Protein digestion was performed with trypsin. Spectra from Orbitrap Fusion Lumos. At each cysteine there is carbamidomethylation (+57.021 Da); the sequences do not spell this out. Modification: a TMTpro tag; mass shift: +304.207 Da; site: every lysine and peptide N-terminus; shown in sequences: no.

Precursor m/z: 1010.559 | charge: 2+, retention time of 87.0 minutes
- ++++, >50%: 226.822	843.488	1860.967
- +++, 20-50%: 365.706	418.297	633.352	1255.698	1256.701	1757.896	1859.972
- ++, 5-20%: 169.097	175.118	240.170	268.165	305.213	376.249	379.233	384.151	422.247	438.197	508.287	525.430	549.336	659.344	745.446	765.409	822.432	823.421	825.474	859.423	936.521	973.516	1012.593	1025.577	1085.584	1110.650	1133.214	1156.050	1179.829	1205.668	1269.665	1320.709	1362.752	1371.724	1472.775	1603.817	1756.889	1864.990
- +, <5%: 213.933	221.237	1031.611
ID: LMTDGILLAEIQQDR (fairly high, 90%)
Formula: C81[13C]7H151N21[15N]2O28S
Calculated monoisotopic mass: 2019.0995 Da
Explained intensity: 16%
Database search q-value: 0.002
Precursor neutral mass: 2019.103 Da
Order not shown by the fragments: T3-D4, A9-E10, I11-D14
Explained peaks:
y1: 175.118
intact tag: 305.213
b1: 418.297
b2: 549.336
y5: 659.344
b4: 765.409
b5: 822.432
y7: 859.423
y9: 1085.584
y11: 1255.698